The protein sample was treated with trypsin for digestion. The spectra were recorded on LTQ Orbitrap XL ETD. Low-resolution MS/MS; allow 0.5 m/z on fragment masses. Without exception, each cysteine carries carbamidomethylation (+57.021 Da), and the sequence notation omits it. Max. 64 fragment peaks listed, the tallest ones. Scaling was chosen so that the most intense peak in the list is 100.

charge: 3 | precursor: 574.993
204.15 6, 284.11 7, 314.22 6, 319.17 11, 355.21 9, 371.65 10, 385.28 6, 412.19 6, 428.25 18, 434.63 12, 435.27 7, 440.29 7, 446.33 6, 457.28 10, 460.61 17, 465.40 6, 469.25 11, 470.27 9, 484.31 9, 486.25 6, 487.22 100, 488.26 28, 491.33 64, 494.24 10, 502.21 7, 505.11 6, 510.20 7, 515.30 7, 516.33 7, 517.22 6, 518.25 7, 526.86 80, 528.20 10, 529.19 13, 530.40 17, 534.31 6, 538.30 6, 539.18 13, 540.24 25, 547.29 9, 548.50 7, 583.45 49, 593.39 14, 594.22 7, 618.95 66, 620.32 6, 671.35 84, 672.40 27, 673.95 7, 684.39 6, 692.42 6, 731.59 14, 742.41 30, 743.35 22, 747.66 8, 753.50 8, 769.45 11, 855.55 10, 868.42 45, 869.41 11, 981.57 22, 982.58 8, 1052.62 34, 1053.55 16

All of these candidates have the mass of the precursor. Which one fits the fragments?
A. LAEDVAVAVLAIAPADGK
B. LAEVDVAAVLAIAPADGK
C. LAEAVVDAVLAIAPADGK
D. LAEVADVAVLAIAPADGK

C: LAEAVVDAVLAIAPADGK. Matched b and y fragment ions: 14 for A, 15 for B, 17 for C and 15 for D.

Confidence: very strong, 99%
Assigned peaks: 204.15 y2 +GK; 319.17 y3 +D; 487.22 y5 +PA; 671.35 y7 +IA; 742.41 y8 +A; 371.65 y8 2+; 855.55 y9 +L; 428.25 y9 2+; 620.32 y13 2+; 314.22 b3 +LAE; 385.28 b4 +A; 484.31 b5 +V; 769.45 b8 +VDA; 868.42 b9 +V; 434.63 b9 2+; 981.57 b10 +L; 491.33 b10 2+; 1052.62 b11 +A; 526.86 b11 2+; 583.45 b12 2+ +I; 618.95 b13 2+ +A; 540.24 y6-H2O; 488.26 y5 iso1; 672.40 y7 iso1; 869.41 b9 iso1; 982.58 b10 iso1; 1053.55 b11 iso1